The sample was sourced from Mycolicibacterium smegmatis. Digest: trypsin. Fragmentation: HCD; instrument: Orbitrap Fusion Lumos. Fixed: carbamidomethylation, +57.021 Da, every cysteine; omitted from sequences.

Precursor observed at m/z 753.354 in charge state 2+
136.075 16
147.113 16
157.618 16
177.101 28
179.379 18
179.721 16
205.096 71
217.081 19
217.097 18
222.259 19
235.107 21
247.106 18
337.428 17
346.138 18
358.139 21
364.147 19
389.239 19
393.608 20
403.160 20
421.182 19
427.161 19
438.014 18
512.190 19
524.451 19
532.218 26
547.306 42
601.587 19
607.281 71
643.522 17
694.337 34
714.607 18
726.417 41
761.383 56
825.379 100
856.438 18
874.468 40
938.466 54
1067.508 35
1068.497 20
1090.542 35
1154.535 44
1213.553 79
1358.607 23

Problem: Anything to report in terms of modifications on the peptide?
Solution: Yes, this peptide has oxidation on M8.

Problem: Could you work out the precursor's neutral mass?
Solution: The value is 1504.693 Da, the product of (m/z − 1.00728) and 2.

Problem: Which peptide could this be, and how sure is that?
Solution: FGFSEIMM[Oxidation]GTLEK [0.95]

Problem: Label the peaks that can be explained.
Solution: y7 (825.38); b2 (205.10); y7-64 (761.38); y8 (938.47); y10 (1154.54); y5 (547.31); y8-64 (874.47); y9 (1067.51); y10-64 (1090.54); y6 (694.34); a2 (177.10); y12 (1358.61); b4-18 (421.18); y3 (389.24); int(FSE) (364.15); int(FSE-18) (346.14); y1 (147.11)

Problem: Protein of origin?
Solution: DNA-directed RNA polymerase subunit beta (rpoB, P60281), residues 243 to 255.

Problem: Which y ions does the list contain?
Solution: y1, y3, y5, y6, y7, y8, y9, y10 and y12.